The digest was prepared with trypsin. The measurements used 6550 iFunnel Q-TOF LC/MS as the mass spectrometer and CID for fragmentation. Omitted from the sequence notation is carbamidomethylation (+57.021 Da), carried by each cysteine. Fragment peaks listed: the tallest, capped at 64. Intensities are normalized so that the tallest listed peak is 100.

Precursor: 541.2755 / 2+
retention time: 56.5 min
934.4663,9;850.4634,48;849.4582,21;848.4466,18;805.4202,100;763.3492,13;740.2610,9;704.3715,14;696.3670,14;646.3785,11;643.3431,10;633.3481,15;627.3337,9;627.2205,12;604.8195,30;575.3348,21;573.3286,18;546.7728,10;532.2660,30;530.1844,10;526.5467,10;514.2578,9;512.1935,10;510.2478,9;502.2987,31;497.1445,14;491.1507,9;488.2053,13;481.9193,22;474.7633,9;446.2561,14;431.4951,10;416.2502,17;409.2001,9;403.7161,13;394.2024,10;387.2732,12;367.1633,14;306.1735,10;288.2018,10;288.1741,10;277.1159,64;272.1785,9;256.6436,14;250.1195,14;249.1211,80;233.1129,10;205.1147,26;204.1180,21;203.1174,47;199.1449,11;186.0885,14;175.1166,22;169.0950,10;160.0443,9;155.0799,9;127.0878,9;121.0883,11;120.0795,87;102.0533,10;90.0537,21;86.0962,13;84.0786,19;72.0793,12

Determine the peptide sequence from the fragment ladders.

For precursor m/z 541.2755 and charge 2+: neutral mass 1080.536 Da.

The y ions, taken from the C-terminus, build up from water plus a proton (19.018):
y1 175.1166: +156.0988 = R
y2 288.2018: +113.0852 = L/I
y3 387.2732: +99.0714 = V
y4 502.2987: +115.0255 = D
y5 633.3481: +131.0494 = M
y6 704.3715: +71.0234 = A
y7 805.4202: +101.0487 = T
y8 934.4663: +129.0461 = E
Beyond the last y ion, up to the whole peptide (MH+): 147.08 = F

This spectrum was matched to FETAMDVLR, which has a computed mass of 1080.527 Da. The ladders do not distinguish L from I.

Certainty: 0.90
Labelled peaks:
immonium V 72.0793
immonium L/I 86.0962
immonium E 102.0533
immonium F 120.0795
y(1) 175.1166
a(2) 249.1211
b(2) 277.1159
y(2) 288.2018
y(3) 387.2732
y(7)-H2O²⁺ 394.2024
y(4) 502.2987
prec-H2O²⁺ 532.2660
y(5) 633.3481
y(6) 704.3715
y(7) 805.4202
y(8) 934.4663